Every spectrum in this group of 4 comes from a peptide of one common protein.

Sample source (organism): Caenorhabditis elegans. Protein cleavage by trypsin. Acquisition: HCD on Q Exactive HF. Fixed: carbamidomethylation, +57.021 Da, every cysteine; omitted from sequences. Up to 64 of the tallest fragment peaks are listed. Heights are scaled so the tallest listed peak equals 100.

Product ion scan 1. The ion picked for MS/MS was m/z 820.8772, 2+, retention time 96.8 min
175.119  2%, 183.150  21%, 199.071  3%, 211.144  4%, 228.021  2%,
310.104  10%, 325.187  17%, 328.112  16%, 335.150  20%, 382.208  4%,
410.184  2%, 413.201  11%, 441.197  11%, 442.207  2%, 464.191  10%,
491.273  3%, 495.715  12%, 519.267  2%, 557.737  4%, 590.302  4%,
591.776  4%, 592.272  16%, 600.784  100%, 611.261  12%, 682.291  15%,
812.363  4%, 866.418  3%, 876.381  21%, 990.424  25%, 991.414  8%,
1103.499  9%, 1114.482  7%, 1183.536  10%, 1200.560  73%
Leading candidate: (pyro)-QSEIPLNGHAFECR (confident)
Marked peaks: 600.784 is y10 2+, 1200.560 is y10, 990.424 is y8, 876.381 is y7, 183.150 is int IP-CO, 335.150 is y2, 325.187 is int PLN, 328.112 is b3, 592.272 is y10-NH3 2+, 495.715 is y8 2+, 611.261 is y4, 413.201 is a4, 441.197 is b4, 310.104 is b3-H2O, 1183.536 is y10-NH3, 464.191 is y3, 1103.499 is y9, 812.363 is parent-NH3 2+, 590.302 is int PLNGHA, 211.144 is int IP, 591.776 is y10-H2O 2+, 382.208 is int PLNG, 199.071 is b2, 519.267 is int PLNGH, 175.119 is y1

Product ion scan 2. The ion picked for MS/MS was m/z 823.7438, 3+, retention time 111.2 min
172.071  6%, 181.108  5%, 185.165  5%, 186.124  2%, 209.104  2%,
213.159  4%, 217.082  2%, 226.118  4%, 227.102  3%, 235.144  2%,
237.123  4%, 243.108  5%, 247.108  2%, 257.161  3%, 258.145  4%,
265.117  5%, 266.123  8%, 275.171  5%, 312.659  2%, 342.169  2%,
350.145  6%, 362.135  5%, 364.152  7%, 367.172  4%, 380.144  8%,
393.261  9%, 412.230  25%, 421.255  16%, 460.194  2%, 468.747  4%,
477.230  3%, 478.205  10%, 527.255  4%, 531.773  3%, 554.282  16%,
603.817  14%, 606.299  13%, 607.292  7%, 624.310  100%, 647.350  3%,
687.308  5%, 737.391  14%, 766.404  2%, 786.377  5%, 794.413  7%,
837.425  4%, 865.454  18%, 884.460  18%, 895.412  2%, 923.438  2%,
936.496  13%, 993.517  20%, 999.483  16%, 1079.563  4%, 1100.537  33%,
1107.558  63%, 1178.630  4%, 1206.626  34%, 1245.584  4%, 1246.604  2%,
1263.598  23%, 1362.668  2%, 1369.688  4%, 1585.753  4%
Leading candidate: VLAHPEFAAGNVYTDFIPDHQK (confident)
Marked peaks: 624.310 is y5, 1107.558 is b11, 1206.626 is b12, 1100.537 is y9, 412.230 is y3, 1263.598 is y10, 993.517 is b10, 865.454 is b8, 884.460 is y7, 554.282 is b11 2+, 999.483 is y8, 421.255 is b4, 603.817 is b12 2+, 737.391 is y6, 936.496 is b9, 606.299 is y5-H2O, 478.205 is int PDHQ, 393.261 is a4, 380.144 is int YTD, 266.123 is int HQ, 794.413 is b7, 364.152 is int TDF, 172.071 is int GN, 350.145 is int PDH, 362.135 is int YTD-H2O, 243.108 is int AGN, 181.108 is int AH-CO, 185.165 is a2, 265.117 is int YT, 275.171 is y2, 1369.688 is b13, 1585.753 is b15, 1245.584 is y10-H2O, 1079.563 is a11, 527.255 is y4, 258.145 is y2-NH3, 237.123 is int YT-CO, 1178.630 is a12, 213.159 is b2, 468.747 is b9 2+, 647.350 is b6, 227.102 is int PE, 257.161 is y2-H2O, 312.659 is y5 2+, 217.082 is int TD, 1362.668 is y11, 209.104 is int AH, 247.108 is int YT-H2O

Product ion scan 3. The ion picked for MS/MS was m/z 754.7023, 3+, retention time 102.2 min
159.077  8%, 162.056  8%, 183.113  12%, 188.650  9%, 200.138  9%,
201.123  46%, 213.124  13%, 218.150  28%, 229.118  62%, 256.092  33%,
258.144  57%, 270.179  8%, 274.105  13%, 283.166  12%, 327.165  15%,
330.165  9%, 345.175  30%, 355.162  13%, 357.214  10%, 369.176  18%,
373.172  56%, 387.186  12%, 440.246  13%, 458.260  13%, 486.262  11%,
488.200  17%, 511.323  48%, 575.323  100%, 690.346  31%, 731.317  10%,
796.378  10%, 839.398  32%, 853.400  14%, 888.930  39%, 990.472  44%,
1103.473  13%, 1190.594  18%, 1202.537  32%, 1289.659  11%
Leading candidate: IDTGVVSGDEVSIHYDPM(ox)IAK (confident)
Marked peaks: 575.323 is y5, 229.118 is b2, 258.144 is int TGV, 373.172 is int DTGV, 511.323 is y5-CH4SO, 201.123 is a2, 990.472 is y8, 888.930 is y16 2+, 256.092 is int DTG-H2O, 839.398 is y15 2+, 690.346 is y6, 218.150 is y2, 369.176 is b4-H2O, 1190.594 is y10, 853.400 is y7, 274.105 is int DTG, 458.260 is a5, 387.186 is b4, 1289.659 is y11, 486.262 is b5, 357.214 is int TGVV, 200.138 is y2-H2O, 330.165 is b3, 159.077 is int TG

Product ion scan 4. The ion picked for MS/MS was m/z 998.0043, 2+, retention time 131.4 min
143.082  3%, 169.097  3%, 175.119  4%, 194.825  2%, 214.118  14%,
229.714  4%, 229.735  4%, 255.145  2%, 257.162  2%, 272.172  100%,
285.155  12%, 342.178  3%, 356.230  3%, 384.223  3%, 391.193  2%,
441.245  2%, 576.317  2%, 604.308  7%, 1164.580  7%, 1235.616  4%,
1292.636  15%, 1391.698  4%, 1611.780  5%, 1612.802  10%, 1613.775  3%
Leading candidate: AAAAVGYVGAGTVEFIMDPR (confident)
Marked peaks: 272.172 is y2, 1292.636 is y12, 214.118 is b3, 285.155 is b4, 604.308 is b7, 1164.580 is y10, 1611.780 is y15, 1391.698 is y13, 175.119 is y1, 1235.616 is y11, 356.230 is a5, 384.223 is b5, 143.082 is b2, 576.317 is a7, 255.145 is y2-NH3, 257.162 is a4, 441.245 is b6

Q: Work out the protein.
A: Methylcrotonoyl-CoA carboxylase subunit alpha, mitochondrial (mccc-1, O45430).

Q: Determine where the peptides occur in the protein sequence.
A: AAAAVGYVGAGTVEFIMDPR (279-298), QSEIPLNGHAFECR (342-355), IDTGVVSGDEVSIHYDPMIAK (384-404), VLAHPEFAAGNVYTDFIPDHQK (441-462).

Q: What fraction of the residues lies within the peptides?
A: Coverage: 77 of 671 residues, 11%.